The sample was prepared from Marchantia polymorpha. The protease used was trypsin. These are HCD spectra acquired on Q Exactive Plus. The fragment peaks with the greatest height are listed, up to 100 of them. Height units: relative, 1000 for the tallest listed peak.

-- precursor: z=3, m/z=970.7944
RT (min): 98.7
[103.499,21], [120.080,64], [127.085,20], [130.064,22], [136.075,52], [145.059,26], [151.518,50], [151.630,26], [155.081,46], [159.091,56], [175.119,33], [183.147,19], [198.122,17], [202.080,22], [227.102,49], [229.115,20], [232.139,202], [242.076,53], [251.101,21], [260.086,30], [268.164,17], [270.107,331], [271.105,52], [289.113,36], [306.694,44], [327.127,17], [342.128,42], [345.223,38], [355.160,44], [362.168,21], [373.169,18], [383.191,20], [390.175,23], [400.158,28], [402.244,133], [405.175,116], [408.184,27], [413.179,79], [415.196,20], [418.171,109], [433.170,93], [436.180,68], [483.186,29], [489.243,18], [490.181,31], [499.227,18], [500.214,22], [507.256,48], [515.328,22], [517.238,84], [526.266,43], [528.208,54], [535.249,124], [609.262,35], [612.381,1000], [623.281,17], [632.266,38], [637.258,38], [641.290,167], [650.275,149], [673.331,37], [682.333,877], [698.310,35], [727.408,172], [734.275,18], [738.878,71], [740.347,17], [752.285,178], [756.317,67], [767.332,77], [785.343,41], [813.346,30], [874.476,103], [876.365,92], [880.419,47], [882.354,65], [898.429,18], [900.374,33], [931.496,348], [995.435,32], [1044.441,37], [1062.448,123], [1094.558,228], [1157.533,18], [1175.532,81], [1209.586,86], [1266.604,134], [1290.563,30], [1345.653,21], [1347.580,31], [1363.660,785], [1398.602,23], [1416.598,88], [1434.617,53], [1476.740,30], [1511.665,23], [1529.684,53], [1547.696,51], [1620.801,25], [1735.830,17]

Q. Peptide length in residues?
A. The peptide has 28 residues.

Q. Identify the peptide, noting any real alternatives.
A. SGGSFVDPEWLDGSLPGDYGFDPLGLGR (prob. 99%)

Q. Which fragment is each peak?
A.
* 612.38 = y6
* 682.33 = y13 2+
* 1363.66 = y13
* 931.50 = y9
* 270.11 = internal-PGD
* 1094.56 = y10
* 232.14 = y2
* 727.41 = y7
* 641.29 = internal-PEWLD
* 650.28 = b7
* 1266.60 = y12
* 402.24 = y4
* 535.25 = b6
* 1062.45 = b10
* 418.17 = b5-H2O
* 874.48 = y8
* 433.17 = internal-PGDY
* 876.37 = b9
* 1416.60 = b14-H2O
* 1209.59 = y11
* 517.24 = b6-H2O
* 1175.53 = b11
* 413.18 = internal-PEW
* 738.88 = y14 2+
* 436.18 = b5
* 120.08 = F immonium
* 159.09 = W immonium
* 528.21 = internal-DPEW
* 242.08 = internal-DGS-H2O
* 1529.68 = b15-H2O
* 1434.62 = b14
* 271.11 = b4-H2O
* 136.08 = Y immonium
* 1547.70 = b15
* 227.10 = internal-PE
* 507.26 = a6
* 155.08 = internal-PG
* 306.69 = y6 2+
* 526.27 = internal-PEWL
* 342.13 = internal-DPE
* 637.26 = internal-PGDYGF
* 632.27 = b7-H2O
* 345.22 = y3
* 1044.44 = b10-H2O
* 673.33 = y13-H2O 2+
* 289.11 = b4
* 698.31 = internal-PEWLDG
* 175.12 = y1
* 1347.58 = b13
* 1290.56 = b12
* 260.09 = internal-DGS
* 1476.74 = y14
* 483.19 = internal-DYGF
* 408.18 = a5
* 145.06 = b2
* 1620.80 = y16
* 202.08 = b3
* 515.33 = y5
* 362.17 = internal-FVD
* 1345.65 = y13-H2O
* 229.12 = internal-LD
* 127.09 = internal-PG-CO
* 383.19 = internal-LPGD
* 415.20 = internal-WLD
* 373.17 = internal-LDGS
* 268.16 = internal-LPG
* 1735.83 = y17

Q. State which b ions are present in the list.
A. b2, b3, b4, b5, b6, b7, b9, b10, b11, b12, b13, b14 and b15.

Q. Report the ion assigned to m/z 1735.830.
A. The ion at m/z 1735.830 is y17, corresponding to the last 17 residues (DGSLPGDYGFDPLGLGR), charge 1+.

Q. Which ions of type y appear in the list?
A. y1, y2, y3, y4, y5, y6, y7, y8, y9, y10, y11, y12, y13, y14, y16 and y17.

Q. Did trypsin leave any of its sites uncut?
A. Missed cleavages: none.